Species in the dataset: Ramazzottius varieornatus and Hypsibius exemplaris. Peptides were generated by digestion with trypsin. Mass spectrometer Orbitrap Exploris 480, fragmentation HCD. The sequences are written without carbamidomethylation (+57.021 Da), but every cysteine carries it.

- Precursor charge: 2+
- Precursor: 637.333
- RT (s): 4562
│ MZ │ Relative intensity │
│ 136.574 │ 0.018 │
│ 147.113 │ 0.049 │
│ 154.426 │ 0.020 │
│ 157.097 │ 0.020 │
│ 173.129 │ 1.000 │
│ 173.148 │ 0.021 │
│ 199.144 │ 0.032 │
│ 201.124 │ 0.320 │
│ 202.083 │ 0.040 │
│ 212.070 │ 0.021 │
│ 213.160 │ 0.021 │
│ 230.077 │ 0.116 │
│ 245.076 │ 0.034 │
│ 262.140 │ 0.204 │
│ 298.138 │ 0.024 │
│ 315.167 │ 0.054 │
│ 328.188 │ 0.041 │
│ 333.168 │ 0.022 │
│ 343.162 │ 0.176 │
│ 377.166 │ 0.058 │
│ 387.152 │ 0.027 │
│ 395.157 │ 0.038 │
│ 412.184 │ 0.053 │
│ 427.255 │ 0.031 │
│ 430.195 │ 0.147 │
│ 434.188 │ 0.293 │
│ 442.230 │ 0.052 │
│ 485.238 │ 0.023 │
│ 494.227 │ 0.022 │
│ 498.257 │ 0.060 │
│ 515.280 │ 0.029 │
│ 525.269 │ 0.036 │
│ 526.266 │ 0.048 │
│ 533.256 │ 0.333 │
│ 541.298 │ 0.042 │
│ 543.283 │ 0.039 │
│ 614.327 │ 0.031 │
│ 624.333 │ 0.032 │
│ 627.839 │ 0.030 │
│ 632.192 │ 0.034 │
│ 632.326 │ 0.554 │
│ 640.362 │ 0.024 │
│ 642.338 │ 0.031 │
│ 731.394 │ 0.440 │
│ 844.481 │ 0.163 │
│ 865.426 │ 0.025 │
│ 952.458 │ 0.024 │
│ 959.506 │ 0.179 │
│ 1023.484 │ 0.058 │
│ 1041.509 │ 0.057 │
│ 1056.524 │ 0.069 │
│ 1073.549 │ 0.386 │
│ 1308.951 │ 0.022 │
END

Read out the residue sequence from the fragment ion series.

The 2+ precursor at m/z 637.333 corresponds to a neutral mass of 1272.651 Da.

Starting from water plus a proton (19.018), the y series reads from the C-terminus:
y1 147.113: +128.095 = K
y2 262.140: +115.027 = D
y3 377.166: +115.026 = D
y4 434.188: +57.022 = G
y5 533.256: +99.068 = V
y6 632.326: +99.070 = V
y7 731.394: +99.068 = V
y8 844.481: +113.087 = L/I
y9 959.506: +115.025 = D
y10 1073.549: +114.043 = N
Taking the last y ion from MH+ leaves 200.11 = a gap that may be L/I + S, or T + V (this step gives no order)

b-ion series, N-terminus onward, starting at 1.007 (a proton):
b2 201.124: +200.117 = a gap that may be L/I + S, or T + V (this step gives no order)
b3 315.167: +114.043 = N
b4 430.195: +115.028 = D
b5 543.283: +113.088 = L/I

Partial sequence: {200.117}NDLVVVGDDK. Any L could be I.

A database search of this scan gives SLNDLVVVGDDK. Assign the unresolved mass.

200.117 Da is SL, whose residues add up to 200.116.
Whole peptide: calculated 1272.656 Da, measured 1272.651.

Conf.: very high, 99%
Ion assignments: 147.113 is y1, 157.097 is internal VG, 173.129 is a2, 199.144 is internal VV, 201.124 is b2, 202.083 is internal ND-CO, 213.160 is internal LV, 230.077 is internal ND, 262.140 is y2, 298.138 is b3-NH3, 315.167 is b3, 328.188 is internal DLV, 343.162 is internal LND, 377.166 is y3, 387.152 is internal VGDD, 412.184 is b4-H2O, 427.255 is internal DLVV, 430.195 is b4, 434.188 is y4, 442.230 is internal NDLV, 515.280 is a5, 525.269 is b5-H2O, 533.256 is y5, 543.283 is b5, 624.333 is b6-H2O, 632.326 is y6, 731.394 is y7, 844.481 is y8, 959.506 is y9, 1056.524 is y10-NH3, 1073.549 is y10